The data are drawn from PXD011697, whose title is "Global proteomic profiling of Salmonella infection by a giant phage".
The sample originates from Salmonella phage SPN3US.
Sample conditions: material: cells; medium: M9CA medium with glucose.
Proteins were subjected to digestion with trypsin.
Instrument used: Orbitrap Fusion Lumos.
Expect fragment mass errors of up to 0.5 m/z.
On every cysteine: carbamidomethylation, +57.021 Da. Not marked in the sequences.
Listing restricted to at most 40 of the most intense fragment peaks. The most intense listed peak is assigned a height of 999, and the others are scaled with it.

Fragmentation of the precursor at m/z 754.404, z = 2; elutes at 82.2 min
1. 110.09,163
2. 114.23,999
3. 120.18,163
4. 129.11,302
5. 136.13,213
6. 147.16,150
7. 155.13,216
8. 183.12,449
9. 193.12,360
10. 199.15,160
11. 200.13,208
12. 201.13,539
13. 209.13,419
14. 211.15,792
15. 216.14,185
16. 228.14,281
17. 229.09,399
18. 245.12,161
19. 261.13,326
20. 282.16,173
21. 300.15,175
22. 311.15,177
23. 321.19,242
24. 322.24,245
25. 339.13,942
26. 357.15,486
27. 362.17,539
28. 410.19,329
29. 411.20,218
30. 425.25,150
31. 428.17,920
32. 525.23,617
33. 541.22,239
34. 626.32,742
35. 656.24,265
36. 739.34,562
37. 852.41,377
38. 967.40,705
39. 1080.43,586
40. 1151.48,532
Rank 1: [+42.0106]-VSQALDILTYTNK
Assignment confidence: 85%
Mods: acetylation on the N-terminus
Elemental formula: C67H110N16O23
Explained intensity: 67%
Measured neutral mass: 1506.793 Da
Order not shown by the fragments: V1-S2
Marked peaks:
147.16 → y1
261.13 → y2
362.17 → y3
525.23 → y4
626.32 → y5
739.34 → y6
852.41 → y7
967.40 → y8
1080.43 → y9
1151.48 → y10
229.09 → b2
357.15 → b3
428.17 → b4
541.22 → b5
656.24 → b6
129.11 → y1-H2O
211.15 → b2-H2O
339.13 → b3-H2O
410.19 → b4-H2O
201.13 → a2
136.13 → immonium Y